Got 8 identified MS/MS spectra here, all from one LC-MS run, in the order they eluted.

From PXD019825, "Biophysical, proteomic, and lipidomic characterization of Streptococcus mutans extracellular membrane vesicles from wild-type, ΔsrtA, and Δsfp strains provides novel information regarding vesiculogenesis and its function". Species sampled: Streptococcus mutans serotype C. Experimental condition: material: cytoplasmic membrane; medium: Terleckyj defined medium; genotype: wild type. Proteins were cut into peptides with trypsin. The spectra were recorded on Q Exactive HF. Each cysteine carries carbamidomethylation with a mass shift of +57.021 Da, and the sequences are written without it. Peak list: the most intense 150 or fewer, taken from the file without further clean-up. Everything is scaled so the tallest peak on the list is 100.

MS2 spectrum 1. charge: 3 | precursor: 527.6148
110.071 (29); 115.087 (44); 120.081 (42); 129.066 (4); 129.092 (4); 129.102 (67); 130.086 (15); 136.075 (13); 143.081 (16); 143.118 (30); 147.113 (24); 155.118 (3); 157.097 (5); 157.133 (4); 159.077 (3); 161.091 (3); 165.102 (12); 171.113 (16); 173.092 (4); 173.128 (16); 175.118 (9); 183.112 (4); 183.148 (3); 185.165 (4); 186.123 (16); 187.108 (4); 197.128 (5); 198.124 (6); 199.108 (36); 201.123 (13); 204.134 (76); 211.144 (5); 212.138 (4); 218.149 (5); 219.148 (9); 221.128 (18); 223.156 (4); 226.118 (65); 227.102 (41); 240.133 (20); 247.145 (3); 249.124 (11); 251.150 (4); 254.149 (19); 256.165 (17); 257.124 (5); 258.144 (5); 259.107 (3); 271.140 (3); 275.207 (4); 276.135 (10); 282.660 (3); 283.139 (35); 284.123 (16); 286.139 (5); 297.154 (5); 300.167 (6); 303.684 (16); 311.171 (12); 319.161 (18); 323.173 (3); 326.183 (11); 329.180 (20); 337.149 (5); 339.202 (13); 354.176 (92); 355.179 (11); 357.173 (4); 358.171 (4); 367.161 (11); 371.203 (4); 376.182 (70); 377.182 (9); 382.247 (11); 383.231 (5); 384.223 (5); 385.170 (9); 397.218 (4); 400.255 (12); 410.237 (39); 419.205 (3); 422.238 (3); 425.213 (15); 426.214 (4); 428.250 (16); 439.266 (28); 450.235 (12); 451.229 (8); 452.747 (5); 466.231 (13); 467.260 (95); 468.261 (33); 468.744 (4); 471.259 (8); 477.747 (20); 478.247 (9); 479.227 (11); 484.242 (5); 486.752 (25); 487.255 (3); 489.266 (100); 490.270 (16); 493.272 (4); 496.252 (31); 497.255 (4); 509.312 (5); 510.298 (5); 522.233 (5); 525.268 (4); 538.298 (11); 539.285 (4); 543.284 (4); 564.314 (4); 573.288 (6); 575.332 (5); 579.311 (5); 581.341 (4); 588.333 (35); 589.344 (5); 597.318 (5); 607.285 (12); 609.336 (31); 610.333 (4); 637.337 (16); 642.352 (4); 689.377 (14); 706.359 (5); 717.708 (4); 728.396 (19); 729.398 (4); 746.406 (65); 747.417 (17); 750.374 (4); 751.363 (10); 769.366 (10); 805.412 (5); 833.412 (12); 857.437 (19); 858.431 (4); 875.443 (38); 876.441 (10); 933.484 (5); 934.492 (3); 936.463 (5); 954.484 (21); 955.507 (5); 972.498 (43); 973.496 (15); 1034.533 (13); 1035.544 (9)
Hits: {"AAPQGAIPEGTVIGDGK": "99%"}
Backbone bonds with an ion: 14 of 16
Assigned peaks: y5 489.27, internal-PQGAI 467.26, internal-APQG 354.18, y2 204.13, y4 376.18, y1-H2O 129.10, y8 746.41, a2 115.09, y10 972.50, y9 875.44, y6 588.33, internal-PQG 283.14, internal-PQGAI 13C 468.26, b7 609.34, b6 496.25, y10++ 486.75, y1 147.11, y10-H2O 954.48, b3 240.13, y10-H2O++ 477.75, y8-H2O 728.40, y9-H2O 857.44, y3 319.16, b2 143.08, y5 13C 490.27, y2-H2O 186.12, internal-PEG 284.12, b5 425.21, y1-NH3 130.09, y10 13C 973.50, y7 689.38, internal-GAIP 339.20, b6-NH3 479.23, internal-APQG 13C 355.18, y9 13C 876.44, y10-H2O++ 13C 478.25, y4 13C 377.18, internal-PEGT 385.17, y5-H2O 471.26, internal-GTV 258.14, internal-APQ 297.15, internal-QGA 257.12, internal-IGD 286.14, internal-PEGTV 484.24, y4-H2O 358.17, y8-H2O 13C 729.40, internal-PQGAIP 564.31, a3 212.14, a7 581.34, b6 13C 497.26, y2-NH3 187.11, a5 397.22, b5 13C 426.21, y10++ 13C 487.26

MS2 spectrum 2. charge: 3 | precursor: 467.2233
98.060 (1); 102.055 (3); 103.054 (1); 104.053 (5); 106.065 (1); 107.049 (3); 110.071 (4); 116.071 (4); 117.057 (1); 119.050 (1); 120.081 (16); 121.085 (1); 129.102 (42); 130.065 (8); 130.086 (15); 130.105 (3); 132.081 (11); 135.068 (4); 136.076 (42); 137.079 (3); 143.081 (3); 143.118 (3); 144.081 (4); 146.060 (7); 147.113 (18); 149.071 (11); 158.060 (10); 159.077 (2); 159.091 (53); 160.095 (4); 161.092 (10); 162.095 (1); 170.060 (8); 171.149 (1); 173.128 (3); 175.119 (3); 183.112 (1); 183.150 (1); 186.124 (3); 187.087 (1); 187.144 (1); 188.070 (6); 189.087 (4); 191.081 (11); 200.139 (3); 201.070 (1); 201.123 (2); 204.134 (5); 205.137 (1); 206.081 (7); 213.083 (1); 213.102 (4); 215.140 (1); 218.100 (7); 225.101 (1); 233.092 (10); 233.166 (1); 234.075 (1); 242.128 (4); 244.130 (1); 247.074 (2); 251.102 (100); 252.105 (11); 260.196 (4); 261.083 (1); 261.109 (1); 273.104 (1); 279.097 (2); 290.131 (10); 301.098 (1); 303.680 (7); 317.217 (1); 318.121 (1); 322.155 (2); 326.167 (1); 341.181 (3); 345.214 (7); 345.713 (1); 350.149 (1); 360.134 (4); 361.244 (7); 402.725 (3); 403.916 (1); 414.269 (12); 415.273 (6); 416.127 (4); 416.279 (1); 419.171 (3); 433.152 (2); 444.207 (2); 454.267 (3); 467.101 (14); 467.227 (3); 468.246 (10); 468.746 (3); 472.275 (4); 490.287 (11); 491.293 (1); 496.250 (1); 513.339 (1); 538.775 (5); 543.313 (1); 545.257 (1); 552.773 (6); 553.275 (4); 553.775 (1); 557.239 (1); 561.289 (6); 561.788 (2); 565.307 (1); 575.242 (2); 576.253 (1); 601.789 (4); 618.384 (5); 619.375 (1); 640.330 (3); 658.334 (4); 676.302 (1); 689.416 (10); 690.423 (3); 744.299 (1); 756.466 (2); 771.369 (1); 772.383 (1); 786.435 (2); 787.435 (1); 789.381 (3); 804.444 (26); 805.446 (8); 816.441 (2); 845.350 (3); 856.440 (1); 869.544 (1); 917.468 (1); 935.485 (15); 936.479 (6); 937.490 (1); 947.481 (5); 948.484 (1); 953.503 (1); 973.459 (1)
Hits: {"DYWMDAKETLK": "99%"}
Backbone bonds with an ion: 9 of 10
Assigned peaks: a2 251.10, Imm-W 159.09, y1-H2O 129.10, Imm-Y 136.08, y7 804.44, y1 147.11, y8 935.49, y1-NH3 130.09, y4 490.29, a2 13C 252.11, y6 689.42, y7 13C 805.45, y6++ 345.21, y3 361.24, y9++ 561.29, y9-NH3++ 552.77, Imm-M 104.05, y5 618.38, Imm-W 13C 160.10, y2 260.20, y9-NH3++ 13C 553.28, y4-H2O 472.28, Imm-E 102.06, y6 13C 690.42, y1-H2O 13C 130.11, y7++ 402.73, internal-AK 200.14, Imm-Y 13C 137.08, internal-WMD 433.15, b2 279.10, y9++ 13C 561.79, internal-YW-CO 322.16, internal-MD 247.07, y7-H2O 786.44, internal-DAKE 444.21, b2-H2O 261.08, internal-YW 350.15, internal-TL-CO 187.14, y9-NH3++ 13C2 553.78, y4 13C 491.29, y6++ 13C 345.71, y7-H2O 13C 787.44, y8-H2O 917.47, internal-TL 215.14

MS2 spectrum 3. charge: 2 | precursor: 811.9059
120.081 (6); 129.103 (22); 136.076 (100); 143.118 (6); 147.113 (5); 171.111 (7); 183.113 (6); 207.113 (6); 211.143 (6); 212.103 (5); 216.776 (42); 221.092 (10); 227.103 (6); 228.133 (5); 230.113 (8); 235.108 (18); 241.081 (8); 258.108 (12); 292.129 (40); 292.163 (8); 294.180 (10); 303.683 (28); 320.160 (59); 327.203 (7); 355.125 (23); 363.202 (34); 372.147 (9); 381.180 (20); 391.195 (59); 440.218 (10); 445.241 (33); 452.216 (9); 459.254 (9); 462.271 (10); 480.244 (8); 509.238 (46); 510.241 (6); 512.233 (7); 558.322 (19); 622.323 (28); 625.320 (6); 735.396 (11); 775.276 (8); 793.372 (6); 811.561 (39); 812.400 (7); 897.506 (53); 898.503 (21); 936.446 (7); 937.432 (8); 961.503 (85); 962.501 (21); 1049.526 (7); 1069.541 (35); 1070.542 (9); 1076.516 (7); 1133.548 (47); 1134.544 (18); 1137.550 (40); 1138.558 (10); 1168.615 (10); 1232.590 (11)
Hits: {"VGYAVGDPEIIGAM[+15.9949]SK": "99%"}
Backbone bonds with an ion: 9 of 15
Assigned peaks: Imm-Y 136.08, y9 961.50, b4 391.20, b3 320.16, y9-CH4SO 897.51, y11 1133.55, y5 509.24, internal-GYA 292.13, a4 363.20, y5-CH4SO 445.24, y6 622.32, a2 129.10, y9 13C 962.50, y9-CH4SO 13C 898.50, y3 381.18, y6-CH4SO 558.32, y11 13C 1134.54, internal-YA 235.11, internal-GY 221.09, y12-CH4SO 1168.62, y4 452.22, a3 292.16, internal-AV 171.11, internal-YA-CO 207.11, internal-PE 227.10, internal-AV-CO 143.12, y5 13C 510.24, y1 147.11, internal-AVG 228.13

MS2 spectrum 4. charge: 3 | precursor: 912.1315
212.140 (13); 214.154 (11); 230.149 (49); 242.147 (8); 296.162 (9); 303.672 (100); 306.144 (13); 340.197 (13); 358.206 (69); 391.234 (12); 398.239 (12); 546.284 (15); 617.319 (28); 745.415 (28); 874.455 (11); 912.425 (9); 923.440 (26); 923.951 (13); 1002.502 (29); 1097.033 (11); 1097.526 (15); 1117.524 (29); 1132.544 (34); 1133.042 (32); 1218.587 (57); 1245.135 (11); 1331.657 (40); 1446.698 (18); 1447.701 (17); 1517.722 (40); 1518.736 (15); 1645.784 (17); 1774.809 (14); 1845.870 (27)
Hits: {"TKQIAAYLAEQADLTDQEKAEIER": "99%"}
Backbone bonds with an ion: 17 of 23
Assigned peaks: b3 358.21, y10 1218.59, b2 230.15, y13 1517.72, y11 1331.66, y20++ 1132.54, y20++ 13C 1133.04, y8 1002.50, y9 1117.52, y6 745.42, y5 617.32, y16 1845.87, y16++ 923.44, y12 1446.70, y14 1645.78, y12 13C 1447.70, y13 13C 1518.74, y19++ 13C 1097.53, y4 546.28, y15 1774.81, b3-H2O 340.20, b2-H2O 212.14, internal-AAY 306.14, y19++ 1097.03, internal-QI-CO 214.15, y7 874.46, internal-QI 242.15

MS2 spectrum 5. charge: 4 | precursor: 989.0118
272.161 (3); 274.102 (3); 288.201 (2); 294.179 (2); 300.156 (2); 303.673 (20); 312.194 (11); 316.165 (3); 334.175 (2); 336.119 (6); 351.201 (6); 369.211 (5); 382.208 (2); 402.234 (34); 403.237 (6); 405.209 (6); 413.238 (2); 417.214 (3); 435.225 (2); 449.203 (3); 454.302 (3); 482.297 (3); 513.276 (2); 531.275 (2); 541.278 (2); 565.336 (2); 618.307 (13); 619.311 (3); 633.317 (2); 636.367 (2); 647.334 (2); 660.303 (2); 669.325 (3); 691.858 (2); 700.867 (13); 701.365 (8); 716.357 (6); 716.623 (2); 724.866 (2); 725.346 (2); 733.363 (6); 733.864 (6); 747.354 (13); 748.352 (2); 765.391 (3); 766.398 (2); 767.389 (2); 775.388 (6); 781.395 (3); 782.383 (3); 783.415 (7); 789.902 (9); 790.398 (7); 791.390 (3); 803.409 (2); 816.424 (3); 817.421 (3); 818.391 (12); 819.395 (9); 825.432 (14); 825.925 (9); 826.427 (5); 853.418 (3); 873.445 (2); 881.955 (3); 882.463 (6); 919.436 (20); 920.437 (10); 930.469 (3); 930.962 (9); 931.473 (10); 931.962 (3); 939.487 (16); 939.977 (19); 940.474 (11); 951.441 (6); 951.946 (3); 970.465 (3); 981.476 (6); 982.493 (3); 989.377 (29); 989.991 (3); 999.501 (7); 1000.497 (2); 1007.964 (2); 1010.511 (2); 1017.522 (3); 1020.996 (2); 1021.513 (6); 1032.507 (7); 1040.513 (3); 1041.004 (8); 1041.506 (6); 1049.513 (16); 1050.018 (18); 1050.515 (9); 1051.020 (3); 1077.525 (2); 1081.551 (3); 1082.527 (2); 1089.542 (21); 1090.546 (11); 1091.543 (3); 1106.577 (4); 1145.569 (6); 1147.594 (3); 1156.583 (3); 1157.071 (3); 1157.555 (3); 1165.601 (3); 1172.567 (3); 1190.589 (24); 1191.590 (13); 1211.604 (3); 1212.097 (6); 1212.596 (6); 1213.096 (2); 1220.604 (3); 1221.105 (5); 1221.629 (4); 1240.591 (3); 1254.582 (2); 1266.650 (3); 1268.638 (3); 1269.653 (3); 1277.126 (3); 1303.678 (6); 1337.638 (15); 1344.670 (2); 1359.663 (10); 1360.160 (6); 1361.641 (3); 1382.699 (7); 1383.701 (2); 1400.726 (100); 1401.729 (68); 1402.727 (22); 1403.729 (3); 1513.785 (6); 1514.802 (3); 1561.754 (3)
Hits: {"QKSFVTQHAAFGYLALDYGLTQIPITGLTAESEPSAK": "99%"}
Backbone bonds with an ion: 21 of 36
Assigned peaks: y14 1400.73, y14 13C 1401.73, y4 402.23, y12 1190.59, y14 13C2 1402.73, y11 1089.54, y9 919.44, b19++ 13C 1050.02, b17++ 939.49, b19++ 1049.51, b15++ 825.43, y12 13C 1191.59, y6 618.31, y7 747.35, y14++ 700.87, y8 818.39, y11 13C 1090.55, internal-PIT 312.19, y9 13C 920.44, b17-NH3++ 930.96, y8 13C 819.40, b19++ 13C2 1050.52, b14++ 789.90, y14++ 13C 701.37, b19-NH3++ 1041.00, y10 1032.51, y14-H2O 1382.70, b14++ 13C 790.40, y4 13C 403.24, b13++ 733.36, b19-NH3++ 13C 1041.51, y15 1513.79, b22-NH3++ 13C 1212.60, b22-NH3++ 1212.10, internal-GYLA 405.21, b13++ 13C 733.86, internal-DYG 336.12, y13 1303.68, b22++ 13C 1221.11, internal-PITG 369.21, b14-NH3++ 781.40, b19++ 13C3 1051.02, b14-NH3 1561.75, b21-H2O++ 1147.59, b15-H2O++ 816.42, internal-SFV-H2O 316.17, y11 13C2 1091.54, b19-H2O++ 1040.51, b22-H2O++ 1211.60, internal-PITGL 482.30, b36+++ 1269.65, y14 13C3 1403.73, internal-LDYG 449.20, b17-H2O++ 930.47, b23-NH3++ 1268.64, b10-NH3 1081.55, internal-GLT 272.16, b21++ 1156.58, b22++ 1220.60, y12-H2O 1172.57, y6 13C 619.31, b16++ 881.96, b22-NH3++ 13C2 1213.10, y14-H2O 13C 1383.70, internal-PIT-H2O 294.18, internal-SFV 334.18, b18++ 1021.00, b10-NH3++ 541.28, b9-NH3 1010.51, internal-ALD 300.16, b16-NH3++ 873.45, internal-SFVT 435.23, y5-H2O 513.28, y7 13C 748.35, y14-H2O++ 691.86, y5 531.28, internal-LALD 413.24

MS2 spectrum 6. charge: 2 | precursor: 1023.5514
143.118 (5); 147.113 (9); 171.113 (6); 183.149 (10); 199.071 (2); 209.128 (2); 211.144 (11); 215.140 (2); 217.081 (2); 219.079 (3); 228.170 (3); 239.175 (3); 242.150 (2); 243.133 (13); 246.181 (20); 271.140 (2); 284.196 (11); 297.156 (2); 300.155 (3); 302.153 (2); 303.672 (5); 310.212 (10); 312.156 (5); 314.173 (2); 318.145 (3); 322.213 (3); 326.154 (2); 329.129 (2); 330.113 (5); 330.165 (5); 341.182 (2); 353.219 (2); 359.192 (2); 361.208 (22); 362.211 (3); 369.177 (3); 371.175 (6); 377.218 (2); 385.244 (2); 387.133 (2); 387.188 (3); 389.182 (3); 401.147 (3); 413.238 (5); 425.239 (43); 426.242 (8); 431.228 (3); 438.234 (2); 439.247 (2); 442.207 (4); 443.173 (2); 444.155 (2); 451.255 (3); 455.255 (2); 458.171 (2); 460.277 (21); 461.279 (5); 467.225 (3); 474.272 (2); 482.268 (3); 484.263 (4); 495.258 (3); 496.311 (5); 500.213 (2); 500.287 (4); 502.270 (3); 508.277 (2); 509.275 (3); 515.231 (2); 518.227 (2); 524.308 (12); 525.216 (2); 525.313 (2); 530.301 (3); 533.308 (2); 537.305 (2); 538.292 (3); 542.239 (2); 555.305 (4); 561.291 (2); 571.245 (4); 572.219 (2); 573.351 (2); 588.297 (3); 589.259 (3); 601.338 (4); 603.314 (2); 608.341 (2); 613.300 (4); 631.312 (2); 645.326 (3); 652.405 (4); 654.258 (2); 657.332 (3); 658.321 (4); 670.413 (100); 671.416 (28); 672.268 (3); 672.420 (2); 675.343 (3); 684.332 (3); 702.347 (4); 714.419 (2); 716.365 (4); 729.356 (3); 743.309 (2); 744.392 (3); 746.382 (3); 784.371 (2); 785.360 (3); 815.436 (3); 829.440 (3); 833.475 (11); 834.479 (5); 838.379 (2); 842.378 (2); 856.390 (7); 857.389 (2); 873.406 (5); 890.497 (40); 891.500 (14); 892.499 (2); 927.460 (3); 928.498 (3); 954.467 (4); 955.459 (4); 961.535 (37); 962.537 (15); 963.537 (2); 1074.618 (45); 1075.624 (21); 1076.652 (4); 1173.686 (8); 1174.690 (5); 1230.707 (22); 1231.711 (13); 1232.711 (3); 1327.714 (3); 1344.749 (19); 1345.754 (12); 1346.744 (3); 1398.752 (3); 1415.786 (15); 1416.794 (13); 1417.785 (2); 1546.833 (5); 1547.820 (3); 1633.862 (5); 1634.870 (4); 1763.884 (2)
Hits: {"GLIESMANGVLAGYPIVDVK": "99%"}
Backbone bonds with an ion: 17 of 19
Assigned peaks: y6 670.41, y10 1074.62, internal-PIVD 425.24, y8 890.50, y9 961.54, y6 13C 671.42, y3 361.21, y12 1230.71, y10 13C 1075.62, y4 460.28, y2 246.18, y13 1344.75, y14 1415.79, y9 13C 962.54, y8 13C 891.50, y14 13C 1416.79, y12 13C 1231.71, internal-IE 243.13, internal-PIVDV 524.31, y13 13C 1345.75, internal-PI 211.14, y7 833.48, b3 284.20, internal-PIV 310.21, internal-PI-CO 183.15, y1 147.11, y11 1173.69, internal-PIVD 13C 426.24, b9-NH3 856.39, b2 171.11, b9 873.41, y11 13C 1174.69, y7 13C 834.48, internal-IES 330.17, a2 143.12, y16 1633.86, y15 1546.83, y4 13C 461.28, b4 413.24, internal-IES-H2O 312.16, y6-H2O 652.41, b10-NH3 955.46, b6-H2O 613.30, y16 13C 1634.87, b10-H2O 954.47, b7 702.35, y13-NH3 1327.71, b7-H2O 684.33, internal-AGYP 389.18, internal-GYP 318.15, y2-H2O 228.17, y3 13C 362.21, y12 13C2 1232.71, internal-SM 219.08, y14-NH3 1398.75, internal-GYPI 431.23, y9 13C2 963.54, y8 13C2 892.50, y6 13C2 672.42, a4 385.24, y14 13C2 1417.79, internal-NGV 271.14, internal-ES-H2O 199.07, internal-IE-CO 215.14, b6 631.31, b9-NH3 13C 857.39, internal-PIVDV 13C 525.31, a6 603.31, internal-LAG 242.15, internal-VDV 314.17, internal-ES 217.08

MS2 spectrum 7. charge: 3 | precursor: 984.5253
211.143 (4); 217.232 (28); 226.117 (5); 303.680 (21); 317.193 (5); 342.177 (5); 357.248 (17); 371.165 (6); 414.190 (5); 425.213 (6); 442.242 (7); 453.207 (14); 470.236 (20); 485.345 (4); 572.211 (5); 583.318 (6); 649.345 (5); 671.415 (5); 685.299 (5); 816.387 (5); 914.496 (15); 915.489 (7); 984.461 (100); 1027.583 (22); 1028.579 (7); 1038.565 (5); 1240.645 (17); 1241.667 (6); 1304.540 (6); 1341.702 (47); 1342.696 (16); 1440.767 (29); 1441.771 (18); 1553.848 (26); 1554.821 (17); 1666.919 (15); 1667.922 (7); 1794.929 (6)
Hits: {"GAQNVIISMAGDGALLVTSDATYFAKPIK": "90%"}
Backbone bonds with an ion: 10 of 28
Assigned peaks: y12 1341.70, y13 1440.77, y14 1553.85, b5 470.24, y13 13C 1441.77, y11 1240.65, y3 357.25, y12 13C 1342.70, y15 1666.92, b5-NH3 453.21, a5 442.24, y15 13C 1667.92, b4 371.17, b6 583.32, y24++ 1241.67, internal-QNV 342.18, y4 485.35, internal-PI 211.14
Probably mixed in: NKPLASDVNLKVVAQQTPGFVGADLENVLNEAALVAAR, charge 4, m/z 983.79; its peaks: y3 317.19, y7 671.42, y9 914.50, y10 1027.58

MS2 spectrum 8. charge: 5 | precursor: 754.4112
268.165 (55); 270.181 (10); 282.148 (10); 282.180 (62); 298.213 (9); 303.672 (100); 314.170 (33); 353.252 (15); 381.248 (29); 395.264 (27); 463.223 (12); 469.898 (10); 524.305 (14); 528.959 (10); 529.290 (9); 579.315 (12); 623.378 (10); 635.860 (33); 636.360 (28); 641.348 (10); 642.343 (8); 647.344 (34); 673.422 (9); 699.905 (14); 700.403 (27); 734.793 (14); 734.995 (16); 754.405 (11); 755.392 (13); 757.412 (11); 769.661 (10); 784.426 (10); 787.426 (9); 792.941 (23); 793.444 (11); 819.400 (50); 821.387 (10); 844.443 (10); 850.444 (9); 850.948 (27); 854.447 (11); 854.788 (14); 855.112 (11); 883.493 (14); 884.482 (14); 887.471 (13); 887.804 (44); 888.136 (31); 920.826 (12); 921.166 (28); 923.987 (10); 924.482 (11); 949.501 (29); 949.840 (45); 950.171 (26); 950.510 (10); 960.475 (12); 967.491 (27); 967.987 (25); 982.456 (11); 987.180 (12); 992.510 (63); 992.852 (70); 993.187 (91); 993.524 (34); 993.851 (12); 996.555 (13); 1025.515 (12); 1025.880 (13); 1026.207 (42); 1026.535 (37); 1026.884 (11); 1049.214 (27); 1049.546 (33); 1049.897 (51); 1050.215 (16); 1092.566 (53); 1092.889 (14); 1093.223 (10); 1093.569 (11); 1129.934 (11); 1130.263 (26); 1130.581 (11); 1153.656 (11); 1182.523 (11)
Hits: {"VPAILEAVESVVGRPAFVSFDADKLEGSLTRLPER": "90%"}
Backbone bonds with an ion: 15 of 34
Assigned peaks: y27+++ 13C2 993.19, y27+++ 13C 992.85, y27+++ 992.51, internal-PAI 282.18, b3 268.17, b21++ 1092.57, y26+++ 13C 949.84, y27+++ 13C3 993.52, internal-LEA 314.17, y11++ 635.86, y29+++ 13C 1049.55, y26+++ 949.50, b4 381.25, y11++ 13C 636.36, internal-PAIL 395.26, y17++ 967.49, y29+++ 1049.21, y31+++ 13C 1130.26, y26+++ 13C2 950.17, y17++ 13C 967.99, y14++ 792.94, a4 353.25, y23+++ 13C 854.79, internal-PAILE 524.31, y12++ 699.91, y24+++ 887.47, y10++ 579.32, y14++ 13C 793.44, precursor^5 754.41, y16++ 13C 924.48, y23+++ 854.45, y31+++ 1129.93, y13++ 757.41, y16++ 923.99, b6 623.38, y14+++ 528.96, y14-NH3++ 784.43, y26+++ 13C3 950.51, y14+++ 13C 529.29, y15++ 850.44, internal-AIL 298.21